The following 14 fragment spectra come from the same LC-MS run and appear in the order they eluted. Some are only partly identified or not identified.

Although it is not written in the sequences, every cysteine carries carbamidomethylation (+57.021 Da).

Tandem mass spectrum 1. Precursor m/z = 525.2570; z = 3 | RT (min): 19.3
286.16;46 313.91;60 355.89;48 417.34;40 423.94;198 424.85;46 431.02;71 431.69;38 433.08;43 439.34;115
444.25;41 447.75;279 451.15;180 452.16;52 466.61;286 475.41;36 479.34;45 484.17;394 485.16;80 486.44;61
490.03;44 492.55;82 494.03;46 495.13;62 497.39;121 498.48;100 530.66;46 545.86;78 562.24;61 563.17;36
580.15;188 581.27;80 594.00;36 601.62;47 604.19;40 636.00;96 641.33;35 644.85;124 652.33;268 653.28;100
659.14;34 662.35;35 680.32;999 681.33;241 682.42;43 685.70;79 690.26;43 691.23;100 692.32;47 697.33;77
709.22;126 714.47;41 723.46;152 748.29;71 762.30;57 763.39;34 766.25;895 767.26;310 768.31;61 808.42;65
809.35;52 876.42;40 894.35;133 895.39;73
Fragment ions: 451.15 y4+; 580.15 y5+; 709.22 y6+; 766.25 y7+; 894.35 y8+; 447.75 y8++; 497.39 y9++; 545.86 y10++; 644.85 y12++; 286.16 b2+; 484.17 b4+; 680.32 b6+; 808.42 b7+; 691.23 y6-H2O+; 636.00 y12-H2O++; 662.35 b6-H2O+; 652.33 a6+; 452.16 y4+ M+1; 485.16 b4+ M+1; 681.33 b6+ M+1; 692.32 y6-H2O+ M+1; 767.26 y7+ M+1; 895.39 y8+ M+1
Best candidate: [+27.9949]-TRPTPVKGEESCGK (confidence 65%) / T[+27.9949]RPTPVKGEESCGK (confidence 25%)

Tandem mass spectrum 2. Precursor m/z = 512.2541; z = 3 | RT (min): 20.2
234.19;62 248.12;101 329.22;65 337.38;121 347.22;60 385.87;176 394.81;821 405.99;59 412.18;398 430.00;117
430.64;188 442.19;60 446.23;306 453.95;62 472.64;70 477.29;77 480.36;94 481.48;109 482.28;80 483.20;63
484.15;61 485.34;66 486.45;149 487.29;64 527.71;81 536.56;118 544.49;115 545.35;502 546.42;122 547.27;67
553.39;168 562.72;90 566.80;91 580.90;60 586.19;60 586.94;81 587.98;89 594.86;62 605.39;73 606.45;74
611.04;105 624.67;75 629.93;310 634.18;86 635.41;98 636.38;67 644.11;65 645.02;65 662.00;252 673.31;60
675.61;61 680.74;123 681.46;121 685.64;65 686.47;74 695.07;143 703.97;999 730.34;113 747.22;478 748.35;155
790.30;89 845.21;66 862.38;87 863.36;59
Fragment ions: 248.12 y2+; 347.22 y3+; 446.23 y4+; 545.35 y5+; 337.38 y6++; 394.81 y7++; 553.39 y10++; 611.04 y11++; 703.97 y13++; 747.22 b7+; 862.38 b8+; 594.86 b11++; 329.22 y3-H2O+; 385.87 y7-H2O++; 412.18 b4-H2O+; 845.21 b8-NH3+; 635.41 b12-H2O++; 695.07 b13++ or y13-H2O++; 546.42 y5+ M+1; 748.35 b7+ M+1; 863.36 b8+ M+1
Best candidate: KGEDS[+27.9949]SDDKVVVTK (confidence 45%) / KGEDSS[+27.9949]DDKVVVTK (confidence 45%)

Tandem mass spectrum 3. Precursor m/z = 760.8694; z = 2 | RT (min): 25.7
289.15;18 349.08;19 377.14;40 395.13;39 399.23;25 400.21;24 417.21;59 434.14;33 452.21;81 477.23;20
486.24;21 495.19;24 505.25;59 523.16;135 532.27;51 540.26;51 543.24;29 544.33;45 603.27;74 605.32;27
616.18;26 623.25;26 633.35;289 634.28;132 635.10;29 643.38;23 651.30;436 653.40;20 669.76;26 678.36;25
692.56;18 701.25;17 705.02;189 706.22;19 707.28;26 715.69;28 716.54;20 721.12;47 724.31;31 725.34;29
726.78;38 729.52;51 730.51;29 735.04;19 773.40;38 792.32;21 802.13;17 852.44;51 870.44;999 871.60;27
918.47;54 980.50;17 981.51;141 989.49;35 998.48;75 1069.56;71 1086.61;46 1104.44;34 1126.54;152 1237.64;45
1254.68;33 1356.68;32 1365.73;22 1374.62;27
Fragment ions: 289.15 y3+; 417.21 y4+; 532.27 y5+; 603.27 y6+; 773.40 y8+; 870.44 y9+; 998.48 y10+; 1069.56 y11+; 1126.54 y12+; 1254.68 y13+; 678.36 y14++; 395.13 b3+; 452.21 b4+; 523.16 b5+; 651.30 b6+; 918.47 b9+; 989.49 b10+; 1104.44 b11+; 1374.62 b14+; 399.23 y4-H2O+; 852.44 y9-H2O+; 980.50 y10-H2O+; 981.51 y10-NH3+; 1237.64 y13-NH3+; 377.14 b3-H2O+; 434.14 b4-H2O+; 505.25 b5-H2O+; 633.35 b6-H2O+; 1086.61 b11-H2O+; 1356.68 b14-H2O+; 495.19 a5+; 623.25 a6+; 871.60 y9+ M+1
Best candidate: [+27.9949]-HTQGAQPGLADQAAK (confidence 70%) / HT[+27.9949]QGAQPGLADQAAK (confidence 20%)

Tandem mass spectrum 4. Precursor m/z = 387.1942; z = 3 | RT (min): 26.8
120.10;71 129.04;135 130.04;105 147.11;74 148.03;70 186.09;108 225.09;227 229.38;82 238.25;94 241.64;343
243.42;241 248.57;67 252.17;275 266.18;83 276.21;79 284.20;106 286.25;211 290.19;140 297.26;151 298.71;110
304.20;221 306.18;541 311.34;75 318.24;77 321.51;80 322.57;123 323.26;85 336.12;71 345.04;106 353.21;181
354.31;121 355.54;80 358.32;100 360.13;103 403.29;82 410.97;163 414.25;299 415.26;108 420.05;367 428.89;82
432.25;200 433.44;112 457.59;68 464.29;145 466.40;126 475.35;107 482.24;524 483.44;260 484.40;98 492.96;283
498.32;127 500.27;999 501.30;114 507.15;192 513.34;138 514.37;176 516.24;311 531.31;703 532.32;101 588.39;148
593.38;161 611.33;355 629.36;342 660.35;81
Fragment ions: 147.11 y1+; 284.20 y2+; 500.27 y4+; 629.36 y5+; 428.89 y7++; 492.96 y8++; 304.20 b2+; 432.25 b3+; 531.31 b4+; 660.35 b5+; 353.21 y3-H2O+; 414.25 b3-H2O+; 513.34 b4-H2O+; 276.21 a2+; 266.18 b4++ or y2-H2O+; 120.10 imm(F); 501.30 y4+ M+1; 532.32 b4+ M+1
Best candidate: [+27.9949]-FKQVEESHK (confidence 85%)
Bond coverage: 7 of 8

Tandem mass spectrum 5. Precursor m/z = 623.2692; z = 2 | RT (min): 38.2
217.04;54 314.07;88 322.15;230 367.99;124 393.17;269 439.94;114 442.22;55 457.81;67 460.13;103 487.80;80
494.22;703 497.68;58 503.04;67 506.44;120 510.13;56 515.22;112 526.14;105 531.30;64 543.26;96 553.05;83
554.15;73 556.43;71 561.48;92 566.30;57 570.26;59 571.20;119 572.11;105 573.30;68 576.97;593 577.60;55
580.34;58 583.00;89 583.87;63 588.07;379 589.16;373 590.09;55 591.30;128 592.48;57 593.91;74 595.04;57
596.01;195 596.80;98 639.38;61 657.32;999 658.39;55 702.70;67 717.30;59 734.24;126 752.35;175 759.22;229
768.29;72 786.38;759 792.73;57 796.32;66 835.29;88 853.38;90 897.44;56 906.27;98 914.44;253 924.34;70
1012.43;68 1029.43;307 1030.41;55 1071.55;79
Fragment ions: 322.15 y2+; 393.17 y3+; 494.22 y4+; 657.32 y5+; 786.38 y6+; 914.44 y7+; 457.81 y7++; 1029.43 y8+; 515.22 y8++; 217.04 b2+; 460.13 b4+; 752.35 b6+; 853.38 b7+; 924.34 b8+; 639.38 y5-H2O+; 768.29 y6-H2O+; 897.44 y7-NH3+; 1012.43 y8-NH3+; 314.07 b3-H2O+; 442.22 b4-H2O+; 571.20 b5-H2O+; 734.24 b6-H2O+; 835.29 b7-H2O+; 906.27 b8-H2O+; 658.39 y5+ M+1; 1030.41 y8+ M+1
Best candidate: N[+0.9840]TDQEYTAFR (confidence 98%)
Bond coverage: 7 of 9 | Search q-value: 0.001

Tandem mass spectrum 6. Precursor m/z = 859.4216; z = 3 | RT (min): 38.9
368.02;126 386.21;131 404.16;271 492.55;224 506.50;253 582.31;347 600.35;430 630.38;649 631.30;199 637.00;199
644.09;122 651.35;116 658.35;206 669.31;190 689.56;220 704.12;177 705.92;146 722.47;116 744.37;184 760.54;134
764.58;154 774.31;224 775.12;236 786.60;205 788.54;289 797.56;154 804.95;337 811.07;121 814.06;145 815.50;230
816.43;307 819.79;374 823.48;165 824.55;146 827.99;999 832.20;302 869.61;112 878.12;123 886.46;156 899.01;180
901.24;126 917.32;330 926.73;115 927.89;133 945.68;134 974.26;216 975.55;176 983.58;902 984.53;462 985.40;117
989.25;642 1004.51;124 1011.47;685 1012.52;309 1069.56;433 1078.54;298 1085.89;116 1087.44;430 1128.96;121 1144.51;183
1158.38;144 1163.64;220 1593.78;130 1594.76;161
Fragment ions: 630.38 y6+; 815.50 y8+; 886.46 y9+; 983.58 y10+; 492.55 y10++; 644.09 y13++; 819.79 y17++; 917.32 y19++; 945.68 y20++; 989.25 y21++; 1087.44 y23++; 404.16 b5+; 600.35 b7+; 744.37 b9+; 689.56 b16++; 1593.78 b18+; 974.26 b22++; 1158.38 b26++; 811.07 y17-H2O++; 386.21 b5-H2O+; 582.31 b7-H2O+; 669.31 b8-H2O+; 823.48 b10-H2O+; 637.00 b15-H2O++; 788.54 b18-H2O++; 797.56 b18++ or y8-H2O+; 631.30 y6+ M+1; 984.53 y10+ M+1
Best candidate: SSGATPVSGPPPPSASS[+27.9949]TPAGQPTAVSR (confidence 15%) / SSGATPVSGPPPPSASST[+27.9949]PAGQPTAVSR (confidence 10%) / SSGATPVSGPPPPSAS[+27.9949]STPAGQPTAVSR (confidence 10%) / SSGATPVSGPPPPS[+27.9949]ASSTPAGQPTAVSR (confidence 5%)

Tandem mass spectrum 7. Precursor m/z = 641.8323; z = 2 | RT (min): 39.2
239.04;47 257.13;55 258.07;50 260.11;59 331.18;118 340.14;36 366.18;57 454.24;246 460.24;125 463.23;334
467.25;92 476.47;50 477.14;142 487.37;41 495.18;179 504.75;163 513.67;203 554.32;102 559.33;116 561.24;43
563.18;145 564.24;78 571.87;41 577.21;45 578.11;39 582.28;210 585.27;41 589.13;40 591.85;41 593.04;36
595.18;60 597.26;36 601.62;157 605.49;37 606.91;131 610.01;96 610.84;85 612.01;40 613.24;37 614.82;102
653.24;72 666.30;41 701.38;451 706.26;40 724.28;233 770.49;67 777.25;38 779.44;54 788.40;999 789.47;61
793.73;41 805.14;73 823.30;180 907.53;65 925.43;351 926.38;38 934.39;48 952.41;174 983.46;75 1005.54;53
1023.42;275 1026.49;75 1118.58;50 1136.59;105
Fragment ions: 260.11 y2+; 331.18 y3+; 460.24 y4+; 559.33 y5+; 701.38 y7+; 788.40 y8+; 925.43 y9+; 463.23 y9++; 1026.49 y10+; 513.67 y10++; 563.18 y11++; 257.13 b2+; 495.18 b4+; 582.28 b5+; 653.24 b6+; 724.28 b7+; 823.30 b8+; 952.41 b9+; 1023.42 b10+; 1136.59 b11+; 770.49 y8-H2O+; 907.53 y9-H2O+; 454.24 y9-H2O++; 504.75 y10-H2O++; 239.04 b2-H2O+; 340.14 b3-H2O+; 477.14 b4-H2O+; 706.26 b7-H2O+; 934.39 b9-H2O+; 1005.54 b10-H2O+; 1118.58 b11-H2O+; 467.25 a4+; 554.32 a5+ or y11-H2O++; 789.47 y8+ M+1; 926.38 y9+ M+1
Best candidate: [+27.9949]-EVTHSAAVEALK (confidence 85%)
Bond coverage: 11 of 11 | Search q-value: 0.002

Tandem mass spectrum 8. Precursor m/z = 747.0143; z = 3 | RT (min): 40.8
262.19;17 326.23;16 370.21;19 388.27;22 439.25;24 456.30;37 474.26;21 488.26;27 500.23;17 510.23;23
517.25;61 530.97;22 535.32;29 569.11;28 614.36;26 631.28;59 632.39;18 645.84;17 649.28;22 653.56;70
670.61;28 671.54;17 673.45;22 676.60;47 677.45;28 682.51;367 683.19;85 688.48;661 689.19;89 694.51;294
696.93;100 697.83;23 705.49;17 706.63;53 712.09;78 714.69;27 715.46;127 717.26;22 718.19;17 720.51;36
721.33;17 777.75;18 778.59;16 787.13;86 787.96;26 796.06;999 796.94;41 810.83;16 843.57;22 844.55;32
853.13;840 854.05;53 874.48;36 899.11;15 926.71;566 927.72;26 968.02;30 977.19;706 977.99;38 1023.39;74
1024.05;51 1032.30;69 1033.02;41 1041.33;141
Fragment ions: 439.25 y3+; 510.23 y4+; 874.48 y7+; 653.56 y11++; 696.93 y12++; 796.06 y14++; 853.13 y15++; 926.71 y16++; 977.19 y17++; 1041.33 y18++; 694.51 y18+++; 388.27 b4+; 535.32 b5+; 649.28 b6+; 683.19 b13++; 787.13 y14-H2O++; 517.25 b5-H2O+; 631.28 b6-H2O+; 632.39 b6-H2O+ M+1
Best candidate: SAQTFNPTSSQN[+0.9840]THNLATYR (confidence 60%) / SAQTFNPTSSQ[+0.9840]NTHNLATYR (confidence 25%) / SAQTFNPTSSQNTHN[+0.9840]LATYR (confidence 10%)

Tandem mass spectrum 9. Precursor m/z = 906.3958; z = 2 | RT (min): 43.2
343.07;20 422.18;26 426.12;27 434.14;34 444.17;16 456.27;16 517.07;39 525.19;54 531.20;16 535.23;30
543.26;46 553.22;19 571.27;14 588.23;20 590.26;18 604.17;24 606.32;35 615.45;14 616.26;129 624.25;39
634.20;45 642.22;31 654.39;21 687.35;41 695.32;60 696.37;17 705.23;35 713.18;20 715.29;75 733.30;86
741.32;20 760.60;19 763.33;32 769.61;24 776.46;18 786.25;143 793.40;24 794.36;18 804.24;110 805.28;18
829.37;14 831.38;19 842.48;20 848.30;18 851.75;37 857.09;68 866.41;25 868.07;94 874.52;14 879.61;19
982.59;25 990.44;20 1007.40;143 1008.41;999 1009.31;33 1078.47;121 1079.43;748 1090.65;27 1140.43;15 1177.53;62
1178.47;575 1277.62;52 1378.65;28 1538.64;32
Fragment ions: 422.18 y3+; 553.22 y4+; 654.39 y5+; 1008.41 y8+; 1079.43 y9+; 1178.47 y10+; 1277.62 y11+; 1378.65 y12+; 1538.64 y13+; 434.14 b3+; 634.20 b5+; 733.30 b6+; 804.24 b7+; 517.07 b4-H2O+; 616.26 b5-H2O+; 715.29 b6-H2O+; 786.25 b7-H2O+; 606.32 a5+; 705.23 a6+; 805.28 b7+ M+1; 1009.31 y8+ M+1
Best candidate: CICTVVAPQQ[+0.9840]TMCSR (confidence 55%) / CICTVVAPQ[+0.9840]QTMCSR (confidence 40%)

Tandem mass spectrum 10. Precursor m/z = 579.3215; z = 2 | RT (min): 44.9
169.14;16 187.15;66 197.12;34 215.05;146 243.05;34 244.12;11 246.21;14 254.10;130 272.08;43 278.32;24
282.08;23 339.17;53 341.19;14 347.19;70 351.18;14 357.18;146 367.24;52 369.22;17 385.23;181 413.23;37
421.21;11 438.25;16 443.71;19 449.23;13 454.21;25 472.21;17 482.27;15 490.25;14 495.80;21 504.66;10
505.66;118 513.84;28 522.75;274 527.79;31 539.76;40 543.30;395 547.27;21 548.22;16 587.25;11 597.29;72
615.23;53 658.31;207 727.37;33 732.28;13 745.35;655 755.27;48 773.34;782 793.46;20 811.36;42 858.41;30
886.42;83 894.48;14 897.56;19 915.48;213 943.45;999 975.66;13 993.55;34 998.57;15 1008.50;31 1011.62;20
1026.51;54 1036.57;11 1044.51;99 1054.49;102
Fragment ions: 347.19 y3+; 543.30 y5+; 658.31 y6+; 773.34 y7+; 886.42 y8+; 943.45 y9+; 1044.51 y10+; 522.75 y10++; 215.05 b2+; 272.08 b3+; 385.23 b4+; 615.23 b6+; 811.36 b8+; 1011.62 b10+; 755.27 y7-H2O+; 1026.51 y10-H2O+; 197.12 b2-H2O+; 254.10 b3-H2O+; 367.24 b4-H2O+; 597.29 b6-H2O+; 993.55 b10-H2O+; 187.15 a2+; 357.18 a4+
Best candidate: LTGIS[+27.9949]DPVTVK (confidence 90%)
Bond coverage: 8 of 10 | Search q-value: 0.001

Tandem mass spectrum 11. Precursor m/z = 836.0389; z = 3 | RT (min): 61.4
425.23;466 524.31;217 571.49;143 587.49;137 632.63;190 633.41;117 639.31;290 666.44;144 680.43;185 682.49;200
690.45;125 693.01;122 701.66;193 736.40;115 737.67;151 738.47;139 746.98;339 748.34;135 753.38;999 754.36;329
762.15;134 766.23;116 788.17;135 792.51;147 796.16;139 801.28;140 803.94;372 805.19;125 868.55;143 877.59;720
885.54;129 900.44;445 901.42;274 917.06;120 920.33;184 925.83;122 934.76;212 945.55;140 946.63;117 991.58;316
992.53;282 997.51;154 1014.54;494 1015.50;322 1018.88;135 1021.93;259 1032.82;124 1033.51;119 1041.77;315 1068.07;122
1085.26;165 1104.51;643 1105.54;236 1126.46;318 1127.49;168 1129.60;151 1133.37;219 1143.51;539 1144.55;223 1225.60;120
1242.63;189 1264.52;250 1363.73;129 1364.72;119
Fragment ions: 425.23 y3+; 524.31 y4+; 639.31 y5+; 753.38 y6+; 900.44 y7+; 1014.54 y8+; 1143.51 y9+; 1242.63 y10+; 920.33 b9+; 991.58 b10+; 1104.51 b11+; 1264.52 b12+; 1363.73 b13+; 682.49 b13++; 746.98 b14++; 803.94 b15++; 877.59 b16++; 934.76 b17++; 1041.77 b19++; 1085.26 b20++; 1126.46 y9-NH3+; 1225.60 y10-NH3+; 868.55 b16-H2O++; 754.36 y6+ M+1; 901.42 y7+ M+1; 1015.50 y8+ M+1; 1105.54 b11+ M+1; 1127.49 y9-NH3+ M+1; 1144.55 y9+ M+1; 1364.72 b13+ M+1
Best candidate: AGQN[-17.0265]GWHVSAICVENFNDVSYR (confidence 30%) / AGQ[-17.0265]NGWHVSAICVENFNDVSYR (confidence 25%)

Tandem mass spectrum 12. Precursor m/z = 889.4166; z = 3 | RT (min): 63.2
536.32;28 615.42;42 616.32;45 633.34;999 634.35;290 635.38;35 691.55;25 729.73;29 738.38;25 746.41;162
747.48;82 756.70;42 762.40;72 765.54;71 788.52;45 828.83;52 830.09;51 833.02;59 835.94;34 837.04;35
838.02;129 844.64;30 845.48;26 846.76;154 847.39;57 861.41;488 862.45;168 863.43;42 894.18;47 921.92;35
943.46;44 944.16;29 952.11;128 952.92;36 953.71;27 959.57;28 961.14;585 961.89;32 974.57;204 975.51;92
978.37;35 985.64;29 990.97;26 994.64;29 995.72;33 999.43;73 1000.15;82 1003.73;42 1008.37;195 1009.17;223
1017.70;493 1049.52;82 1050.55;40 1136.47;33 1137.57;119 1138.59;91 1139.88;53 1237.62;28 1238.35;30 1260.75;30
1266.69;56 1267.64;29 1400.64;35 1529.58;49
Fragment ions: 536.32 y4+; 633.34 y5+; 746.41 y6+; 861.41 y7+; 974.57 y8+; 1137.57 y9+; 1266.69 y10+; 762.40 b6+; 978.37 b8+; 1049.52 b9+; 1136.47 b10+; 1237.62 b11+; 1400.64 b12+; 765.54 b13++; 846.76 b14++; 961.14 b16++; 1017.70 b17++; 1260.75 b21++; 615.42 y5-H2O+; 838.02 b14-H2O++; 952.11 b16-H2O++; 747.48 y6+ M+1; 862.45 y7+ M+1; 975.51 y8+ M+1; 1050.55 b9+ M+1; 1138.59 y9+ M+1; 1267.64 y10+ M+1
Best candidate: VHYAYQTN[+0.9840]ASTYEYIDIPFQNK (confidence 95%)
Bond coverage: 13 of 21 | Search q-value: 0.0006

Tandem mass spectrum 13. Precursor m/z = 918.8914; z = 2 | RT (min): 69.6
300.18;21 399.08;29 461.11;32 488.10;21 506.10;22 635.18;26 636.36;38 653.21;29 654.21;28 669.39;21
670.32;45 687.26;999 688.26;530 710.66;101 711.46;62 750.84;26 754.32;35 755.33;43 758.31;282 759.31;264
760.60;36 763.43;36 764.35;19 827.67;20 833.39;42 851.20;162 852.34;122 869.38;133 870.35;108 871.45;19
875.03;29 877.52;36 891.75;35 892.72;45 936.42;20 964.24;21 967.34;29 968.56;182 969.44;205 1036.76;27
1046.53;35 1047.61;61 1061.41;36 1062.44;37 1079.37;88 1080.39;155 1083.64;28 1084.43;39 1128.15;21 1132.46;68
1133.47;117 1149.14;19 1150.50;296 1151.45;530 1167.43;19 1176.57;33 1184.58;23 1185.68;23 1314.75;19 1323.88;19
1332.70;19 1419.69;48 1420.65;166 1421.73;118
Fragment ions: 461.11 y4+; 687.26 y6+; 758.31 y7+; 968.56 y9+; 1083.64 y10+; 1184.58 y11+; 506.10 b4+; 653.21 b5+; 754.32 b6+; 869.38 b7+; 1079.37 b9+; 1150.50 b10+; 669.39 y6-H2O+; 670.32 y6-NH3+; 488.10 b4-H2O+; 635.18 b5-H2O+; 851.20 b7-H2O+; 1061.41 b9-H2O+; 1132.46 b10-H2O+; 688.26 y6+ M+1
Best candidate: FGS[+27.9949]WM[+15.9949]TDPLAPEGDNR (confidence 50%) / [+27.9949]-FGSWM[+15.9949]TDPLAPEGDNR (confidence 35%)

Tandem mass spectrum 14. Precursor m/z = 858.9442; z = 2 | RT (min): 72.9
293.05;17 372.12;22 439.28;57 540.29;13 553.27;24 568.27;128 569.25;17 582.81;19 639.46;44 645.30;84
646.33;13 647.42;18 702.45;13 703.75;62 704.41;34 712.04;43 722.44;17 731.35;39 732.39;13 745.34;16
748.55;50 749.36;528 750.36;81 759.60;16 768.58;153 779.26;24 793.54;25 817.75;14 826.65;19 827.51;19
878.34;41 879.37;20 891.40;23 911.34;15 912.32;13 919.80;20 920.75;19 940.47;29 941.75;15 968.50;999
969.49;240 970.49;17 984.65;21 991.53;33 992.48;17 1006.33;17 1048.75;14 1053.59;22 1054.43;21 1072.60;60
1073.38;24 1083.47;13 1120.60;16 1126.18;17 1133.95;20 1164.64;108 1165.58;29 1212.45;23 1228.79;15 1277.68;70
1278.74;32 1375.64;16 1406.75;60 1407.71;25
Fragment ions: 553.27 y4+; 749.36 y6+; 1072.60 y9+; 793.54 y13++; 645.30 b5+; 968.50 b8+; 1164.64 b10+; 1277.68 b11+; 639.46 b11++; 1406.75 b12+; 768.58 b13++; 731.35 y6-H2O+; 940.47 a8+; 646.33 b5+ M+1; 732.39 y6-H2O+ M+1; 750.36 y6+ M+1; 969.49 b8+ M+1; 1165.58 b10+ M+1; 1278.74 b11+ M+1; 1407.71 b12+ M+1
Best candidate: MDELRPLIPVLEEY (confidence 99%)
Bond coverage: 7 of 13 | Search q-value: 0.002

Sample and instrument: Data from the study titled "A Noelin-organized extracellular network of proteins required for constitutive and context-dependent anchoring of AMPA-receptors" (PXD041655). Organisms in this study: Mus musculus and Rattus norvegicus. Sample conditions: method: Orbitrap Elite, nanoLC-MS/MS, CID top-10, positive; genotype: wild type; treatment: affinity purification with anti-His-tag antibody. Cleavage enzyme: trypsin. Fragmentation method: CID. The fragment scans are low resolution (about ±0.5 m/z).